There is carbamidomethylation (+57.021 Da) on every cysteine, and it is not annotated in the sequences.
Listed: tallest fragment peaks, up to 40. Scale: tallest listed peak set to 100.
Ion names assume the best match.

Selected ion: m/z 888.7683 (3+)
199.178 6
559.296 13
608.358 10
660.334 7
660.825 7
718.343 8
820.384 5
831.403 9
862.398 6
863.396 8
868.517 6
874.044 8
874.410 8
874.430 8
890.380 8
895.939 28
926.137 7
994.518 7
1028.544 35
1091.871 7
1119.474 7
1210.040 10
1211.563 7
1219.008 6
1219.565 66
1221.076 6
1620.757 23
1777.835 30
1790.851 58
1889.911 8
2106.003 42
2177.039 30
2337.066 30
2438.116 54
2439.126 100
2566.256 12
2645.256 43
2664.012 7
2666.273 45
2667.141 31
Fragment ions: 1028.54 [y9] | 660.33 [y11 2+] | 1620.76 [y13] | 1790.85 [y15] | 895.94 [y15 2+] | 1889.91 [y16] | 2106.00 [y18] | 2177.04 [y19] | 2337.07 [y20] | 2438.12 [y21] | 1219.57 [y21 2+] | 559.30 [b5] | 874.43 [b8] | 199.18 [a2] | 2439.13 [y21 M+1]
Leading candidate: LITCASEVGIWDYQPDEVVEKGR - fairly confident, 90%
Modified residues: only the fixed ones
Formula: C117H182N30O39S
Monoisotopic mass: 2663.2901 Da
Precursor error: -2.6 ppm
Intensity explained: 62%
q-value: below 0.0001
Order not fixed by the main ion series: S6-E7, G9-I10, W11-D12, Y13-Q14, P15-R23

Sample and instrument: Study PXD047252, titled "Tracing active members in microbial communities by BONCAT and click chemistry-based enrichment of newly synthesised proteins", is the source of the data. The study covers Saccharomyces cerevisiae and Escherichia coli str. K-12 substr. W3110. Recorded for this sample: extract: newly synthesised protein eluate (amino acid-blocked streptavidin beads). The protein sample was treated with trypsin for digestion. Mass spectrometer used: Bruker Daltonics timsTOF series.